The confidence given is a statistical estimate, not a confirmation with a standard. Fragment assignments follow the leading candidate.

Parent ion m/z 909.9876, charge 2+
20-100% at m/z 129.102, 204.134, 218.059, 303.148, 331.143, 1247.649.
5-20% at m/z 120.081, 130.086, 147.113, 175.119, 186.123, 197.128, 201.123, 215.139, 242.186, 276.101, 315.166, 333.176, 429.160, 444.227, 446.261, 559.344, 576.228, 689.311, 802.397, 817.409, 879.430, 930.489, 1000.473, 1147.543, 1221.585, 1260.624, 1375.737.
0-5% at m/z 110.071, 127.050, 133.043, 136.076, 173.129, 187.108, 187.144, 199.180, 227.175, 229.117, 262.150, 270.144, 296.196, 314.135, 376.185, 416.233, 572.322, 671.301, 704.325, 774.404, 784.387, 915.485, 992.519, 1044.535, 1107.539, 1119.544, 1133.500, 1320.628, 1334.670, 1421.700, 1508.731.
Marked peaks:
  147.11 y1+
  204.13 y2+
  333.18 y3+
  446.26 y4+
  559.34 y5+
  1247.65 y11+
  1375.74 y12+
  218.06 b2+
  331.14 b3+
  444.23 b4+
  572.32 b5+
  1000.47 b9+
  1147.54 b10+
  1260.62 b11+
  129.10 y1-H2O+
  130.09 y1-NH3+
  186.12 y2-H2O+
  187.11 y2-NH3+
  315.17 y3-H2O+
  133.04 a1+
  303.15 a3+
  416.23 a4+
  1119.54 a10+
  199.18 internal-IL-CO
  227.18 internal-IL
  242.19 internal-LK
  314.14 internal-PTD
  376.19 internal-DFL
  429.16 internal-PTDD
  576.23 internal-PTDDF
  689.31 internal-PTDDFL
  120.08 F immonium
Call: C[+57.0215]GILKPTDDFLILEGK (prob. 99%)
Molecular formula: C82H135N19O25S; Matched intensity: 75%; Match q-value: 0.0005; Observed mass: 1817.961 Da

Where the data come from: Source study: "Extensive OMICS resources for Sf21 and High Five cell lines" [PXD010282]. Species in the dataset: Spodoptera frugiperda and Trichoplusia ni. Experimental condition: strain: Sf21; material: cells; extract: tryptic peptides, high pH reversed-phase prefractionated; method: MaxQuant Andromeda peak list, HCD FTMS. Proteolysis was carried out with trypsin. These are deconvoluted peaks, so an ion of higher charge, the precursor included, can appear at its 1+ m/z.